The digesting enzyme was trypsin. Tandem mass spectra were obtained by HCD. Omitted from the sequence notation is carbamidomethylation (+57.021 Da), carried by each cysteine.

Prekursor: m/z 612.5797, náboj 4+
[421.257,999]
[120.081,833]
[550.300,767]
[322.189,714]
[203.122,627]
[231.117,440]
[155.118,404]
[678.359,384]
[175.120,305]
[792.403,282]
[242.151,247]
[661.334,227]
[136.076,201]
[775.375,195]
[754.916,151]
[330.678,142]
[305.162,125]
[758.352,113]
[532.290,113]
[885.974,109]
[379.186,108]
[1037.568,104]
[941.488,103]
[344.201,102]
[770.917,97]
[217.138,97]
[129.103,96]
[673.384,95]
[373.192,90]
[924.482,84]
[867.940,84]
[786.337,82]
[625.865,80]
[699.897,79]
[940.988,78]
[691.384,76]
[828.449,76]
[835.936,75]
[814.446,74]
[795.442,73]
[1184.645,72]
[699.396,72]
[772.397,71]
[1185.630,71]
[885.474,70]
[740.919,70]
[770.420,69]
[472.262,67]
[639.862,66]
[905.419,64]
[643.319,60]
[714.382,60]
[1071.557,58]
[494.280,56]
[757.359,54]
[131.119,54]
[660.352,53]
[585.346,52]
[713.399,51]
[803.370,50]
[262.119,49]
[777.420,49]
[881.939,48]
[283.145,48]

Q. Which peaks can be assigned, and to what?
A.
- y3, 421.257
- F immonium, 120.081
- y4, 550.300
- y2, 322.189
- a2, 203.122
- b2, 231.117
- y5, 678.359
- y1, 175.120
- y6, 792.403
- internal LQ, 242.151
- y5-NH3, 661.334
- Y immonium, 136.076
- y6-NH3, 775.375
- b12²⁺, 754.916
- y5-H2O²⁺, 330.678
- y2-NH3, 305.162
- y4-H2O, 532.290
- b14²⁺ isotope, 885.974
- b15-NH3²⁺ isotope, 941.488
- b3, 344.201
- b11²⁺, 673.384
- internal MLQ, 373.192
- b15-NH3²⁺, 940.988
- b13²⁺, 828.449
- b14²⁺, 885.474
- b4, 472.262
- b6, 714.382
- y5-H2O, 660.352
- b5, 585.346
- internal FN, 262.119

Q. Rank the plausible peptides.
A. VMLQLEKKLFDYFNQEVFR
How sure: 0.99

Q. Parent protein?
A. Inositol polyphosphate-5-phosphatase A (INPP5A, Q14642), residues 277 to 295.

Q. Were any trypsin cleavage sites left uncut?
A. Missed cleavage count: 2; located after K7 and K8.